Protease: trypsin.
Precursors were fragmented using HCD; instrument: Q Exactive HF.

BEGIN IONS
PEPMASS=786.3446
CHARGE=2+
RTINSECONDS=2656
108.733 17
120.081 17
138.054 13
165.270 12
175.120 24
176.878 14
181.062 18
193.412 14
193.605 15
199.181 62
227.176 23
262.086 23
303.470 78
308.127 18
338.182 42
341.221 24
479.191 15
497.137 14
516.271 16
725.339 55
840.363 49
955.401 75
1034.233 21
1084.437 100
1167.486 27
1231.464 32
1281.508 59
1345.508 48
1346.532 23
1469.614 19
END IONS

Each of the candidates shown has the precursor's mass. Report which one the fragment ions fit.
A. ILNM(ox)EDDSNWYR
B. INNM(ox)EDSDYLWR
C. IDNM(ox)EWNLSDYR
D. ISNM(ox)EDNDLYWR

Selected: A, ILNM(ox)EDDSNWYR. Count the b and y ions that match: 10 for A, 1 for B, 2 for C and 1 for D.

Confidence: 99%
Matched peaks:
175.120  y1
199.181  a2
227.176  b2
262.086  internal NM(ox)
338.182  y2
341.221  b3
725.339  y5
840.363  y6
955.401  y7
1084.437  y8
1231.464  y9
1345.508  y10